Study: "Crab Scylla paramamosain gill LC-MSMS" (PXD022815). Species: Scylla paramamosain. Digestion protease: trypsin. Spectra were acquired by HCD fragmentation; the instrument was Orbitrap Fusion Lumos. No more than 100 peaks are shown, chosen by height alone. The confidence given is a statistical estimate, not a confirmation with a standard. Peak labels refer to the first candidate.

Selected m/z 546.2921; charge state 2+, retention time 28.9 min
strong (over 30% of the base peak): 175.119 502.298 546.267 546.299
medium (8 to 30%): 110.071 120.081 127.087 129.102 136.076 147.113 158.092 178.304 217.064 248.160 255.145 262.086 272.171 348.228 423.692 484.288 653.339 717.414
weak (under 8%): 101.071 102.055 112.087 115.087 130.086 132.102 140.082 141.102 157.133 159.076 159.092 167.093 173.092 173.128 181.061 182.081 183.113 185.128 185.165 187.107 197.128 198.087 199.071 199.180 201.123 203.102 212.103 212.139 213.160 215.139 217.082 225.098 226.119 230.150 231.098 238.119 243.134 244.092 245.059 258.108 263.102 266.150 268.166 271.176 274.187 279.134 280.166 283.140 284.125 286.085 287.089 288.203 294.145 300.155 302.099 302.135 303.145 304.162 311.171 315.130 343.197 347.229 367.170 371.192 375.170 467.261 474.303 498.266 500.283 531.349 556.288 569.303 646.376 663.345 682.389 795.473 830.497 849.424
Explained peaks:
129.102  y1-H2O
130.086  y1-NH3
147.113  y1
198.087  b2-CH4SO
230.150  y2-H2O
245.059  b2-NH3
248.160  y2
262.086  b2
311.171  b3-CH4SO
347.229  y3
375.170  b3
531.349  y5
646.376  y6
717.414  y7
830.497  y8
ID: M[Oxidation]NLADALVTK (very likely)
Chemical formula: C46H82N12O16S | Calculated mass: 1090.5692 Da | Error: +0.4 ppm | Matched intensity: 15% | Bonds covered: 7 of 9 | Species: Scylla paramamosain | Measured neutral mass: 1090.570 Da